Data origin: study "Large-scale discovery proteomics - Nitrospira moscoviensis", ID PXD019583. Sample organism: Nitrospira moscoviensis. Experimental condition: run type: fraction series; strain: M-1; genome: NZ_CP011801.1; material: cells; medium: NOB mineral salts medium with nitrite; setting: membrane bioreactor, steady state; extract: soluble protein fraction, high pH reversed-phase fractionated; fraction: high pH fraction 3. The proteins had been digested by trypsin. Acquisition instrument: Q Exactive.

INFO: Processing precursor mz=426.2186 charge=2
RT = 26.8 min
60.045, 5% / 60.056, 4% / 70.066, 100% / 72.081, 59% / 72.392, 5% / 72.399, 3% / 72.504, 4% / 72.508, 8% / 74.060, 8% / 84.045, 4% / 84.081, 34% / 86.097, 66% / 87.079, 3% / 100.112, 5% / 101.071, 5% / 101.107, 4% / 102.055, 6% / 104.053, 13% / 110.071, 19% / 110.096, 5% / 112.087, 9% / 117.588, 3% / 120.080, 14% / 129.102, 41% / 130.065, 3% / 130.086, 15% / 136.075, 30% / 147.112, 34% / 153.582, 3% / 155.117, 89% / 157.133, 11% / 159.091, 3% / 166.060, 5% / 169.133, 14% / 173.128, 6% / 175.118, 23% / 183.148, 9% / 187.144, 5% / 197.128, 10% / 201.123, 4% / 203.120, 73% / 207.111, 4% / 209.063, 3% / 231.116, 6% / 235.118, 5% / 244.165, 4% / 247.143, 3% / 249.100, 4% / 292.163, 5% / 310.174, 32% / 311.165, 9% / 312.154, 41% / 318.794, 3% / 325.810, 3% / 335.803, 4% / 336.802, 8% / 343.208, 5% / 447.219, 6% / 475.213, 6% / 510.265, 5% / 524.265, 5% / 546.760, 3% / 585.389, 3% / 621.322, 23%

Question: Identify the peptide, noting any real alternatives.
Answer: VMPVDYK - highly likely, 85%

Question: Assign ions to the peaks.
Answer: 70.07 immonium P, 203.12 a2, 72.08 immonium V, 129.10 y1-H2O, 312.15 internal PVD, 147.11 y1, 84.08 immonium K-NH3, 310.17 y2, 136.08 immonium Y, 621.32 y5, 130.09 y1-NH3, 169.13 internal PV-CO, 104.05 immonium M, 197.13 internal PV, 311.17 y5++, 231.12 b2, 475.21 internal PVDY, 524.27 y4, 292.16 y2-H2O, 101.11 immonium K

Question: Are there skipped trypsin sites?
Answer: No site was missed.

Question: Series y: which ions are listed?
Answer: y1, y2, y4 and y5.

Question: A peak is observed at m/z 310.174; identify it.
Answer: The peak at m/z 310.174 is the ion y2, which here means the last 2 residues (YK), charge 1+.